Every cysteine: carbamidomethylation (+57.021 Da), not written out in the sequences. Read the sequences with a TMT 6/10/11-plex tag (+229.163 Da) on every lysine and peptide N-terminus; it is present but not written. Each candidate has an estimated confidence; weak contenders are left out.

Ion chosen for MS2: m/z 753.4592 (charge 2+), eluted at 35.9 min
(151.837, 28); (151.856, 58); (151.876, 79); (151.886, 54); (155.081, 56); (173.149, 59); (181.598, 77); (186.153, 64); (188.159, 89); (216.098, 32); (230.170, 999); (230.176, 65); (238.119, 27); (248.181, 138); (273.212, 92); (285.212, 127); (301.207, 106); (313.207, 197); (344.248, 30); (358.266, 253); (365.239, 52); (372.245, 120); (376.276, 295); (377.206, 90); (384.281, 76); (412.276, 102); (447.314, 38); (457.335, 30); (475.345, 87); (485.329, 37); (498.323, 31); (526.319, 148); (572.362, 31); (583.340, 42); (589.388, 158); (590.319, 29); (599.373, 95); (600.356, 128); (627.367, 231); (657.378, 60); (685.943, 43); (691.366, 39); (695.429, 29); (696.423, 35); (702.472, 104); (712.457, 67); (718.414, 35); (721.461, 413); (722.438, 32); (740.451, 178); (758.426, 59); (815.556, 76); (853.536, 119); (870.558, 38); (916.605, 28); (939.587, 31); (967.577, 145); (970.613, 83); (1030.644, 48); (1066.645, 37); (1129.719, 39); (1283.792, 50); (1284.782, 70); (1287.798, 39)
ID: M[Oxidation]VNTLLNVK (0.99)
PTMs: oxidation on M1
Elemental formula: C61[13C]8H122N14[15N]2O18S
Mass error: -1.0 ppm
Share of listed intensity explained: 58%
Bonds covered: 8 of 8
From protein: D-aminoacyl-tRNA deacylase 2 (Dtd2, A6HBI1)
Protein positions: 60-68
Organism: Rattus norvegicus
Observed mass: 1504.904 Da
Stretches of unproven order: none
Ion assignments:
(151.837, 28) <?>; (151.856, 58) <?>; (151.876, 79) <?>; (151.886, 54) <?>; (155.081, 56) <?>; (173.149, 59) <?>; (181.598, 77) <?>; (186.153, 64) <?>; (188.159, 89) <?>; (216.098, 32) <?>; (230.170, 999) <intact tag>; (230.176, 65) <?>; (238.119, 27) <?>; (248.181, 138) <?>; (273.212, 92) <?>; (285.212, 127) <?>; (301.207, 106) <?>; (313.207, 197) <?>; (344.248, 30) <?>; (358.266, 253) <y1-H2O>; (365.239, 52) <?>; (372.245, 120) <?>; (376.276, 295) <y1>; (377.206, 90) <b1>; (384.281, 76) <?>; (412.276, 102) <b2-CH4SO>; (447.314, 38) <?>; (457.335, 30) <y2-H2O>; (475.345, 87) <y2>; (485.329, 37) <?>; (498.323, 31) <?>; (526.319, 148) <b3-CH4SO>; (572.362, 31) <y3-NH3>; (583.340, 42) <?>; (589.388, 158) <y3>; (590.319, 29) <b3>; (599.373, 95) <?>; (600.356, 128) <?>; (627.367, 231) <b4-CH4SO>; (657.378, 60) <?>; (685.943, 43) <?>; (691.366, 39) <b4>; (695.429, 29) <?>; (696.423, 35) <?>; (702.472, 104) <y4>; (712.457, 67) <?>; (718.414, 35) <?>; (721.461, 413) <precursor-CH4SO(2+)>; (722.438, 32) <?>; (740.451, 178) <b5-CH4SO>; (758.426, 59) <?>; (815.556, 76) <y5>; (853.536, 119) <b6-CH4SO>; (870.558, 38) <?>; (916.605, 28) <y6>; (939.587, 31) <?>; (967.577, 145) <b7-CH4SO>; (970.613, 83) <?>; (1030.644, 48) <y7>; (1066.645, 37) <b8-CH4SO>; (1129.719, 39) <y8>; (1283.792, 50) <?>; (1284.782, 70) <?>; (1287.798, 39) <?>

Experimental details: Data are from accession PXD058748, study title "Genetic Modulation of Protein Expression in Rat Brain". Organism of origin: Rattus norvegicus. Conditions of this sample: material: whole brain. enzyme=trypsin. The instrument was Orbitrap Fusion, and the fragmentation method was HCD.